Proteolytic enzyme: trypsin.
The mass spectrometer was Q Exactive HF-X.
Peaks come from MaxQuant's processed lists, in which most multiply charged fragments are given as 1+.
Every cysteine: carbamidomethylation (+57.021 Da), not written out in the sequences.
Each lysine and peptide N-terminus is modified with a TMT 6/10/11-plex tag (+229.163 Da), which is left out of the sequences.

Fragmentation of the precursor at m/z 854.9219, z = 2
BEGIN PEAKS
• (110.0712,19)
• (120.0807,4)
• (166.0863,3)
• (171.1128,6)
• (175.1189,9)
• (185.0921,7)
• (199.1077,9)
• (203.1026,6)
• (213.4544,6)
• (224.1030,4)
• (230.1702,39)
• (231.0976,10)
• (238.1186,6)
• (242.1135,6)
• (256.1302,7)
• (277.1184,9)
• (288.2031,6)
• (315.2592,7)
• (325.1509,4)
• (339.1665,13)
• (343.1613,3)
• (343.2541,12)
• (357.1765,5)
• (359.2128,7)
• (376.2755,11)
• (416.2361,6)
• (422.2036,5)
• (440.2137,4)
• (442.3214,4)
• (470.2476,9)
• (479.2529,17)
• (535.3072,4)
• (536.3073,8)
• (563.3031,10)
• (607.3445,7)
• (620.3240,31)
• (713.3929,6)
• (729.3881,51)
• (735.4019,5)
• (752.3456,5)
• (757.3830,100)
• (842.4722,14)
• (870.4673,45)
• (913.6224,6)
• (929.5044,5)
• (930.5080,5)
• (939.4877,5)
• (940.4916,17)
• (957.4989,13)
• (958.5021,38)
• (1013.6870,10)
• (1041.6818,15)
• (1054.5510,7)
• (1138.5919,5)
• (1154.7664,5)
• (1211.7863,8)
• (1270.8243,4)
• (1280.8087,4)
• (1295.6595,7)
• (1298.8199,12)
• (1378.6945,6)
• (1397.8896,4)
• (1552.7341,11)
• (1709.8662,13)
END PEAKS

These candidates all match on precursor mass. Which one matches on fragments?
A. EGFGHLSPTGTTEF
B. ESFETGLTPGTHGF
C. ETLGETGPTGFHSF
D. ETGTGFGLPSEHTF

Result: A, EGFGHLSPTGTTEF.

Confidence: confident, 99%
Matched peaks: 110.0712 imm(H); 120.0807 imm(F); 166.0863 y1; 171.1128 internal-PT-28; 185.0921 internal-SP; 199.1077 internal-PT; 203.1026 internal-TT; 230.1702 intact tag; 231.0976 internal-TE; 238.1186 internal-PTG-18; 256.1302 internal-PTG; 277.1184 y2-18; 343.1613 internal-SPTG; 357.1765 internal-PTGT; 359.2128 b1; 416.2361 b2; 470.2476 b7-18^2; 479.2529 b7^2; 535.3072 a3; 563.3031 b3; 620.3240 b4; 729.3881 a5; 752.3456 y7; 757.3830 b5; 842.4722 a6; 870.4673 b6; 929.5044 a7; 930.5080 a7 iso1; 939.4877 b7-18; 957.4989 b7; 1054.5510 b8; 1295.6595 b11-18